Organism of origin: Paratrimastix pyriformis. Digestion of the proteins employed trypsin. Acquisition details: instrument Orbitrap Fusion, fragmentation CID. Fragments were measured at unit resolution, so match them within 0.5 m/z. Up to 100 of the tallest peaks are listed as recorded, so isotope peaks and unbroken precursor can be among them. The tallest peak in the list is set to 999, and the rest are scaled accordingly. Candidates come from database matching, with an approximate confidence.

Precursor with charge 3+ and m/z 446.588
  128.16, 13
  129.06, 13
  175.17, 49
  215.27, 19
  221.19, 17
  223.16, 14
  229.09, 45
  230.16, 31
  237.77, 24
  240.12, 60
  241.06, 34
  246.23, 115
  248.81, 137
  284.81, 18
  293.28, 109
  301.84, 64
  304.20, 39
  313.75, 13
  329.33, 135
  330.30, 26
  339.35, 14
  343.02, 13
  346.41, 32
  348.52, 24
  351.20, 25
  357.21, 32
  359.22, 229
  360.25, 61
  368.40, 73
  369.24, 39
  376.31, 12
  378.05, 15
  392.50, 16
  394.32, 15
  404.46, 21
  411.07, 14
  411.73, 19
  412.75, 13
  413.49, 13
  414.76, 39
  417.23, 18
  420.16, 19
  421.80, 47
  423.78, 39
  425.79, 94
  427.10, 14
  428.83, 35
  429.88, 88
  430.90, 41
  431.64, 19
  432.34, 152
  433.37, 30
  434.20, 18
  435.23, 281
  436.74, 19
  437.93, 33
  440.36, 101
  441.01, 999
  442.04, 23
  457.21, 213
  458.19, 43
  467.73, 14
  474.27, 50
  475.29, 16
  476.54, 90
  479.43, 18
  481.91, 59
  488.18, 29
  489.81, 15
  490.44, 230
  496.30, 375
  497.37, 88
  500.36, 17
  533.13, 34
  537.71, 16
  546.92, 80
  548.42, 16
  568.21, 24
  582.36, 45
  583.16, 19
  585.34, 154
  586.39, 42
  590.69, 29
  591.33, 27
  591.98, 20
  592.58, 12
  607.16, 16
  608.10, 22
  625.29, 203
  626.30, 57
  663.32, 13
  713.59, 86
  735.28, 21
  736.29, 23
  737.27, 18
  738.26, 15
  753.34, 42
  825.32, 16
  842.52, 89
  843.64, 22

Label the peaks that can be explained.
175.17: y1 +R, 246.23: y2 +A, 359.22: y3 +I, 496.30: y4 +H, 248.81: y4^2, 625.29: y5 +E, 753.34: y6 +Q, 329.33: b1 +(+229.16)-V, 457.21: b2 +Q, 585.34: b3 +Q, 293.28: b3^2, 713.59: b4 +Q, 842.52: b5 +E, 490.44: b6^2 +H, 546.92: b7^2 +I, 582.36: b8^2 +A, 432.34: y7-H2O^2, 440.36: b2-NH3, 360.25: y3 isotope, 458.19: b2 isotope, 497.37: y4 isotope, 586.39: b3 isotope, 626.30: y5 isotope, 843.64: b5 isotope

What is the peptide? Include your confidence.
(+229.16)-VQQQEHIAR
How sure: high

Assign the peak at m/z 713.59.
The m/z 713.59 peak is b4, meaning the first 4 residues (VQQQ), charge 1+.

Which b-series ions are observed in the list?
b1, b2, b3, b4, b5, b6, b7 and b8.